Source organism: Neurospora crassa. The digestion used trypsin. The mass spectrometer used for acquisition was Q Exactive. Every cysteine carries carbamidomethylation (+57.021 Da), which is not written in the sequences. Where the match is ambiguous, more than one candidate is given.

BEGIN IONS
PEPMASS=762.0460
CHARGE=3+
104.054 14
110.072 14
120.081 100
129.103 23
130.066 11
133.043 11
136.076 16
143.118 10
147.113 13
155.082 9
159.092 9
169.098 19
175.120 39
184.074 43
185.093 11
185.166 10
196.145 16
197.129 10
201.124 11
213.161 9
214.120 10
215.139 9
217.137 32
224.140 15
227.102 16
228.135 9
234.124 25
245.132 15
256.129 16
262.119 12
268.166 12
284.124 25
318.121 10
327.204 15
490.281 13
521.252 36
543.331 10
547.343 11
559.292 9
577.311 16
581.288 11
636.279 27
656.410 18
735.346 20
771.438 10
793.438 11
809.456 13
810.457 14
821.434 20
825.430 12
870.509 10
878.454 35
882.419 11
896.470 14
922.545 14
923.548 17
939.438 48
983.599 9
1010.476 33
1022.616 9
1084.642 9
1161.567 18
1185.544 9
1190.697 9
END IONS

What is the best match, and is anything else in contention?
RSFVSPFGPEGLAGFVDSVCR 99%

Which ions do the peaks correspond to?
y1 (175.120), y4 (521.252), y5 (636.279), y6 (735.346), y7 (882.419), y8 (939.438), y9 (1010.476), b4 (490.281), b5 (577.311), b7 (821.434), b8 (878.454), b11 (1161.567), b11²⁺ (581.288), y2-NH3 (318.121), a7 (793.438), int GPE (284.124), immonium F (120.081), immonium C(cam) (133.043)

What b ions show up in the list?
b4, b5, b7, b8 and b11.

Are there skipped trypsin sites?
Cleavage did not occur after R1; the total is 1.

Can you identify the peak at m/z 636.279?
m/z 636.279 = y5; the last 5 residues (DSVCR), charge 1+.